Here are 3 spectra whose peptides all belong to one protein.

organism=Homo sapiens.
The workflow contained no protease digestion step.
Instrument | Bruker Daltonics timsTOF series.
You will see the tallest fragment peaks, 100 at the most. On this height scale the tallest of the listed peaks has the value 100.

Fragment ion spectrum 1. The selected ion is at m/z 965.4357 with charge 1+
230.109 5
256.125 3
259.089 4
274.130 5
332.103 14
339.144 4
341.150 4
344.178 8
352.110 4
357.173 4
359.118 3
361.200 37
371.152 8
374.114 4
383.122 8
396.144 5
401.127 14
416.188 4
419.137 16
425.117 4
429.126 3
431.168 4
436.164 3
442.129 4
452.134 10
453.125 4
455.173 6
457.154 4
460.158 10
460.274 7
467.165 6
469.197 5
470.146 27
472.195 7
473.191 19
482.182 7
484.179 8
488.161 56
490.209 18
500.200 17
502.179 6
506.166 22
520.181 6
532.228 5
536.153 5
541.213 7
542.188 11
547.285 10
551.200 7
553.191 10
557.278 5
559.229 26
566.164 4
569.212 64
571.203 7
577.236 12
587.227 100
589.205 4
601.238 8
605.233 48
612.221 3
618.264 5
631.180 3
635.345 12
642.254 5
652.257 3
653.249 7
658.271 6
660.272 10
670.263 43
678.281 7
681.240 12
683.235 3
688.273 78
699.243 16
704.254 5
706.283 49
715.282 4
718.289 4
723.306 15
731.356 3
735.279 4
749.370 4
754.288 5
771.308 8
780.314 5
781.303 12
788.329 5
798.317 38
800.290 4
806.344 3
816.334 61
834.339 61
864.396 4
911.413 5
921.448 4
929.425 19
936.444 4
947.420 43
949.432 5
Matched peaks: 361.200 y3, 460.274 y4, 749.370 y7, 332.103 b3, 419.137 b4, 506.166 b5, 605.233 b6, 706.283 b7, 834.339 b8, 731.356 y7-H2O, 401.127 b4-H2O, 488.161 b5-H2O, 587.227 b6-H2O, 688.273 b7-H2O, 816.334 b8-H2O, 577.236 a6, 678.281 a7, 806.344 a8, 947.420 precursor-H2O, 230.109 internal TQ
Hits:
#1 SEDSSVTQI: very high

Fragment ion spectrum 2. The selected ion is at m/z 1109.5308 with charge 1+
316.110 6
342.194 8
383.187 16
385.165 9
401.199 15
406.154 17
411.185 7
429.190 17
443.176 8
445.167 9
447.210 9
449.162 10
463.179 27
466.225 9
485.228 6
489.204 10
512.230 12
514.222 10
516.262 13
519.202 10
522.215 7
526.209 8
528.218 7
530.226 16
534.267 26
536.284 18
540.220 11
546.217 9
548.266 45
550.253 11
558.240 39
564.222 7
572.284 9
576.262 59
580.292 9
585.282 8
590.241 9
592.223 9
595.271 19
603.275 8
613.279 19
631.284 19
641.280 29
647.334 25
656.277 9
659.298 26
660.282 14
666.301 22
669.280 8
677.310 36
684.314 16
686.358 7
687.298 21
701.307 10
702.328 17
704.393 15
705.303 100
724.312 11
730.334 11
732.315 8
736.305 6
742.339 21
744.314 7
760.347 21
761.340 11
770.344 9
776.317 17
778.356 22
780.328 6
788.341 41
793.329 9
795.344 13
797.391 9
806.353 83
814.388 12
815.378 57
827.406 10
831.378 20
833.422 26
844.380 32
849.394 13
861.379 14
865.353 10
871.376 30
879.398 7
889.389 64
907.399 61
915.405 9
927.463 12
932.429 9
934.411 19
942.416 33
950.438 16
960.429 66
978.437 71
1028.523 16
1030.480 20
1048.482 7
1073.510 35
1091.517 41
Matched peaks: 534.267 y5, 833.422 y8, 406.154 b3, 463.179 b4, 576.262 b5, 705.303 b6, 806.353 b7, 907.399 b8, 978.437 b9, 516.262 y5-H2O, 686.358 y7-H2O, 687.298 b6-H2O, 788.341 b7-H2O, 889.389 b8-H2O, 960.429 b9-H2O, 548.266 a5, 677.310 a6, 778.356 a7, 879.398 a8, 950.438 a9, 1091.517 precursor-H2O, 316.110 internal EEG, 401.199 internal GLET, 429.190 internal EEGL
Hits:
#1 FEEGLETTAL: very high

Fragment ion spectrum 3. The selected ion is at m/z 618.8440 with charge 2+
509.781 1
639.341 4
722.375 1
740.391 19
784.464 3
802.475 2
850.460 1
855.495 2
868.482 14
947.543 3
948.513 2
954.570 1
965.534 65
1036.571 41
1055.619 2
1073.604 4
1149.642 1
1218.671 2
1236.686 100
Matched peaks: 639.341 y5, 740.391 y6, 868.482 y7, 965.534 y8, 1036.571 y9, 1149.642 y10, 855.495 b8, 954.570 b9, 1055.619 b10, 722.375 y6-H2O, 850.460 y7-H2O, 947.543 y8-H2O, 948.513 y8-NH3, 509.781 y9-H2O 2+, 1236.686 precursor
Hits:
#1 SIAPKTTRVTY: very high

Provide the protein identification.
Dolichyl-diphosphooligosaccharide--protein glycosyltransferase subunit 2 (RPN2, P04844).

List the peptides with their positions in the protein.
SEDSSVTQI (117-125), FEEGLETTAL (201-210), SIAPKTTRVTY (388-398).

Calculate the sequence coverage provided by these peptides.
Coverage = 30/631 residues = 5%.